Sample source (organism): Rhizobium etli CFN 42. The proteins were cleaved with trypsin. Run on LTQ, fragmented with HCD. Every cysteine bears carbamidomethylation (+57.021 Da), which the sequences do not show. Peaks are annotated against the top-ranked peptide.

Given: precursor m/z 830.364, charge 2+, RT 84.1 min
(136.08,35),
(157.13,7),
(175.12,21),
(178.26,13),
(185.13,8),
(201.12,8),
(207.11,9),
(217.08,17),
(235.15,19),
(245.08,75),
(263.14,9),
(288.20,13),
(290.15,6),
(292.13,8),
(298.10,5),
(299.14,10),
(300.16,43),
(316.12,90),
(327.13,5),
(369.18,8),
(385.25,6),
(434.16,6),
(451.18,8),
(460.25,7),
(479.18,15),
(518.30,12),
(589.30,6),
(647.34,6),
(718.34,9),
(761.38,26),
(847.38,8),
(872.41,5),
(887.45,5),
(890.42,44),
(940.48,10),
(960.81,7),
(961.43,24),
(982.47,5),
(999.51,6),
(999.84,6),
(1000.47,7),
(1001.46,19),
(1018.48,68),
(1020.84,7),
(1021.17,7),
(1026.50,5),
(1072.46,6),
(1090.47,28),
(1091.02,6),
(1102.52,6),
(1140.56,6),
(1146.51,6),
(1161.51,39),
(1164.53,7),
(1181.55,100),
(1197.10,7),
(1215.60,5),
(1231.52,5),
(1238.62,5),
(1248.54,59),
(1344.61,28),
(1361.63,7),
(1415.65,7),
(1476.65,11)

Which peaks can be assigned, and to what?
136.08,imm. Y
175.12,y1
217.08,a2
245.08,b2
288.20,y2
292.13,YQ internal
298.10,b3-18
299.14,YY-28 internal
316.12,b3
327.13,YY internal
451.18,a4
479.18,b4
518.30,y4
647.34,y5
761.38,y6
872.41,y7-18
890.42,y7
1000.47,y8-18
1001.46,y8-17
1018.48,y8
1164.53,y9-17
1181.55,y9
1344.61,y10
1415.65,y11

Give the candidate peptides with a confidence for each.
#1 DEAYYQENETELR, probability 99%

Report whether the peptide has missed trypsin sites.
Zero missed sites.

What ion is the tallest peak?
The identity of the m/z 1181.55 peak is y9: the last 9 residues (YQENETELR), charge 1+.

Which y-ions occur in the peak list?
y1, y2, y4, y5, y6, y7, y8, y9, y10 and y11.